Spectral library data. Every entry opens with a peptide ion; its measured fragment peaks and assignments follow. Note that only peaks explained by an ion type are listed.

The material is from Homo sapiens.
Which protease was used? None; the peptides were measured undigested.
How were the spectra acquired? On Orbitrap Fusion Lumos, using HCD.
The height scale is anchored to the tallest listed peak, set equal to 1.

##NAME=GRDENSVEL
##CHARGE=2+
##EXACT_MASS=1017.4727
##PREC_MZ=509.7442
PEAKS
132.10, 0.33 "y1"
159.11, 0.02 "int SV-CO"
187.11, 0.03 "int SV"
201.12, 0.04 "int VE-CO"
214.13, 0.02 "b2"
229.12, 0.05 "int VE"
243.13, 0.96 "y2-H2O"
261.14, 0.11 "y2"
321.14, 0.08 "b6-H2O 2+"
321.63, 0.05 "b6-NH3 2+"
329.16, 0.02 "b3"
330.14, 0.07 "b6 2+"
370.67, 0.04 "b7-H2O 2+"
371.16, 0.03 "b7-NH3 2+"
435.19, 0.02 "b8-H2O 2+"
458.20, 0.05 "b4"
572.24, 0.11 "b5"
631.28, 0.13 "a6"
641.26, 0.34 "b6-H2O"
659.27, 0.88 "b6"
730.35, 0.68 "a7"
740.33, 0.13 "b7-H2O"
758.34, 1.00 "b7"
859.39, 0.17 "a8"
870.36, 0.02 "b8-NH3"
887.39, 0.80 "b8"
$$$$
How sure: 99%

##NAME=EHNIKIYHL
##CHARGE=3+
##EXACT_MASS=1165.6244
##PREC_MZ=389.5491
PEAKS
110.07, 1.00 "H immonium"
132.10, 0.21 "y1"
136.08, 0.32 "Y immonium"
249.10, 0.63 "b2-H2O"
251.15, 0.09 "y2-H2O"
252.11, 0.11 "int HN"
267.11, 0.29 "b2"
269.16, 0.60 "y2"
273.13, 0.11 "int YH-CO"
301.13, 0.33 "int YH"
328.69, 0.03 "y5-NH3 2+"
346.53, 0.05 "y8 3+"
359.20, 0.06 "b6-H2O 2+"
363.14, 0.86 "b3-H2O"
364.12, 0.03 "b3-NH3"
365.19, 0.03 "int HNI"
381.15, 0.27 "b3"
383.55, 0.17 "prec-H2O 3+"
414.21, 0.26 "y3-H2O"
432.22, 0.31 "y3"
440.74, 0.04 "b7-H2O 2+"
469.31, 0.04 "int NIKI"
476.23, 0.24 "b4-H2O"
494.24, 0.04 "b4"
518.27, 0.03 "b8 2+"
519.30, 0.03 "y8 2+"
542.31, 0.13 "int KIYH"
545.31, 0.21 "y4"
604.32, 0.05 "b5-H2O"
673.40, 0.12 "y5"
717.40, 0.09 "b6-H2O"
$$$$
How sure: 99%

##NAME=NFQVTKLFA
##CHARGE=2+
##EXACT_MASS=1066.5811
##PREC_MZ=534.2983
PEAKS
120.08, 0.88 "F immonium"
173.13, 0.05 "int VT-CO"
183.11, 0.04 "int VT-H2O"
200.14, 0.05 "int QV-CO"
201.12, 0.05 "int VT"
228.13, 0.05 "int QV"
230.15, 0.18 "int TK"
233.16, 0.10 "int LF-CO"
234.12, 1.00 "a2"
237.12, 0.21 "y2"
245.09, 0.05 "b2-NH3"
261.16, 0.07 "int LF"
262.12, 0.23 "b2"
276.13, 0.10 "int FQ"
329.22, 0.08 "int VTK"
343.23, 0.06 "int TKL"
350.21, 0.04 "y3"
373.15, 0.07 "b3-NH3"
390.18, 0.34 "b3"
394.74, 0.15 "y7-H2O 2+"
442.30, 0.16 "int VTKL"
478.30, 0.12 "y4"
489.25, 0.10 "b4"
490.30, 0.07 "int TKLF"
579.35, 0.28 "y5"
590.30, 0.10 "b5"
678.42, 0.25 "y6"
718.39, 0.05 "b6"
788.47, 0.13 "y7-H2O"
789.45, 0.30 "y7-NH3"
806.48, 0.18 "y7"
813.46, 0.09 "b7-H2O"
831.47, 0.31 "b7"
$$$$
How sure: 99%

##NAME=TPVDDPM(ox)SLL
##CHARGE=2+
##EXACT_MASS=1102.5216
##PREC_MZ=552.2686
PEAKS
132.10, 0.25 "y1"
171.11, 0.05 "a2"
173.13, 0.21 "int SL-CO"
181.10, 0.02 "b2-H2O"
199.11, 0.05 "b2"
201.12, 0.17 "int SL"
245.10, 0.12 "int PM(ox)"
245.19, 0.16 "y2"
298.18, 0.05 "b3"
312.15, 0.03 "int PVD"
314.12, 0.25 "int PM(ox)S-H2O"
332.13, 0.12 "int PM(ox)S"
413.20, 0.06 "b4"
427.18, 0.09 "int PVDD"
445.21, 0.02 "int PM(ox)SL"
475.15, 0.03 "int DDPM(ox)"
510.22, 0.07 "b5-H2O"
528.23, 0.83 "b5"
607.27, 0.06 "b6-H2O"
625.28, 0.30 "b6"
671.27, 0.03 "int PVDDPM(ox)"
708.32, 0.06 "b7-CH4SO"
754.30, 0.04 "b7-H2O"
772.32, 0.48 "b7"
795.35, 0.07 "b8-CH4SO"
831.35, 0.05 "a8"
841.34, 1.00 "b8-H2O"
859.35, 0.60 "b8"
908.43, 0.02 "b9-CH4SO"
954.42, 0.08 "b9-H2O"
972.43, 0.08 "b9"
$$$$
How sure: 90%
Other contenders: PTVDDPM(ox)SLL - 5%